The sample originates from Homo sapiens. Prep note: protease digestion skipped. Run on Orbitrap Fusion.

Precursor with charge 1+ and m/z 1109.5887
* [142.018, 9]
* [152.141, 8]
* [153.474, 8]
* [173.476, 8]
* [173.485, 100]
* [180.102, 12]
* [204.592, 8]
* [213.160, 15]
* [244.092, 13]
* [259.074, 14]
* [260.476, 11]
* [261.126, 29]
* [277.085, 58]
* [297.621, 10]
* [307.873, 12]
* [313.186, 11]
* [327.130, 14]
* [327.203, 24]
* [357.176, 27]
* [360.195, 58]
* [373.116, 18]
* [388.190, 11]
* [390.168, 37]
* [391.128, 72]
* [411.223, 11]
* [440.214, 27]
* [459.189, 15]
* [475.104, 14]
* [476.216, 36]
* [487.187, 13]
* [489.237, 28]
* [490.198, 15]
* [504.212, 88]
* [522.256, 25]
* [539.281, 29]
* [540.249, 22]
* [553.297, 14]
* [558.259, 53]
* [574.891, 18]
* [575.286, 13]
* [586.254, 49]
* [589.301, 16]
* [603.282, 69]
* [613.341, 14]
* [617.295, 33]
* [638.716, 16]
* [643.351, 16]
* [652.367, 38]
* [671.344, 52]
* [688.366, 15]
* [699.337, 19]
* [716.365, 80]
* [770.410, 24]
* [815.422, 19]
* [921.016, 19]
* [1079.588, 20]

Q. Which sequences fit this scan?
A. {"VLM[Oxidation]ENIVYL": "confident"}

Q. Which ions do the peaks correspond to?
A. 504.212 (internal LM[Oxidation]EN) | 716.365 (b6) | 391.128 (internal M[Oxidation]EN) | 603.282 (b5) | 360.195 (b3) | 586.254 (b5-NH3) | 652.367 (b6-CH4SO) | 390.168 (internal LM[Oxidation]E) | 539.281 (b5-CH4SO) | 489.237 (b4) | 357.176 (internal ENI) | 327.203 (internal NIV) | 699.337 (b6-NH3) | 373.116 (internal M[Oxidation]EN-H2O) | 688.366 (a6) | 213.160 (b2) | 575.286 (a5)

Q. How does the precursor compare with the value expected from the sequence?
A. Theory gives m/z 1109.5911; the error is then -2.2 ppm.

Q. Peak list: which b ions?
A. b2, b3, b4, b5 and b6.

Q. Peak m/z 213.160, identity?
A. m/z 213.160, ion b2, the first 2 residues (VL), charge 1+.

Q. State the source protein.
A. Leucine--tRNA ligase, cytoplasmic (LARS1, Q9P2J5), residues 1019 to 1027.